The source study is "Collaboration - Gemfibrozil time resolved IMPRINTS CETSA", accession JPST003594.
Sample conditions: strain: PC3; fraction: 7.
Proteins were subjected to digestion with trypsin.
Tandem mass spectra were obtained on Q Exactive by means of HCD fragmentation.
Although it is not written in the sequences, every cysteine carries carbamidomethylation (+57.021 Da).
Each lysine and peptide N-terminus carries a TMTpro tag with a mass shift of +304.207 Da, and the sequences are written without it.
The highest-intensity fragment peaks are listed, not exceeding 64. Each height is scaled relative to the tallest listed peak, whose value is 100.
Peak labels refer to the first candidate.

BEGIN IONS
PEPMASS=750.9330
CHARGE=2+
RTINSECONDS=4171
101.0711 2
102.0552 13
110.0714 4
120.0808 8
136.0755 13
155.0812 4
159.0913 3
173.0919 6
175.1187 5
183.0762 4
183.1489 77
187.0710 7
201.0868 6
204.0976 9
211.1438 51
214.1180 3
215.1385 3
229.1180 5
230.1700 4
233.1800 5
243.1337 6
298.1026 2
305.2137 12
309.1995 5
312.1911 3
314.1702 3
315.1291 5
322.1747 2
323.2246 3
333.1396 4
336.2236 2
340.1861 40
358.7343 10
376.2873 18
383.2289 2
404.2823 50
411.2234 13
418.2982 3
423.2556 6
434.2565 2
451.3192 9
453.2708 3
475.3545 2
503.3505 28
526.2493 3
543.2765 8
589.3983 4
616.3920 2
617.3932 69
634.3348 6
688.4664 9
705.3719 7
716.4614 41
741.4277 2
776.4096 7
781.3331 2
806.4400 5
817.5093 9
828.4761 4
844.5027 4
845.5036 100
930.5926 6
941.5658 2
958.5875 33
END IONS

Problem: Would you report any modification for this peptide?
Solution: No modification to report.

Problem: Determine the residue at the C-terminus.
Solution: N = asparagine.

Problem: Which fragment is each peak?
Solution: 845.5036 = b5; 183.1489 = int LP-28; 617.3932 = b3; 211.1438 = int LP; 404.2823 = b1; 716.4614 = b4; 340.1861 = int ELP; 958.5875 = b6; 503.3505 = b2; 376.2873 = a1; 411.2234 = int PIEA; 102.0552 = immonium E; 305.2137 = cleaved tag; 817.5093 = a5; 204.0976 = y2; 688.4664 = a4; 543.2765 = y5; 187.0710 = y2-17; 201.0868 = int EA; 243.1337 = int EL; 173.0919 = int EA-28; 930.5926 = a6; 315.1291 = y3-18; 229.1180 = int VE; 183.0762 = int EA-18; 828.4761 = b5-17; 589.3983 = a3; 333.1396 = y3; 214.1180 = int VN; 215.1385 = int EL-28; 314.1702 = int IEA; 526.2493 = y5-17; 453.2708 = int ELPI; 941.5658 = b6-17; 322.1747 = int ELP-18; 475.3545 = a2

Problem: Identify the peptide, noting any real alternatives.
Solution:
- VVNVELPIEAN [99%]

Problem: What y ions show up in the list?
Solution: y2, y3 and y5.

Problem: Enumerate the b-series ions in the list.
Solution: b1, b2, b3, b4, b5 and b6.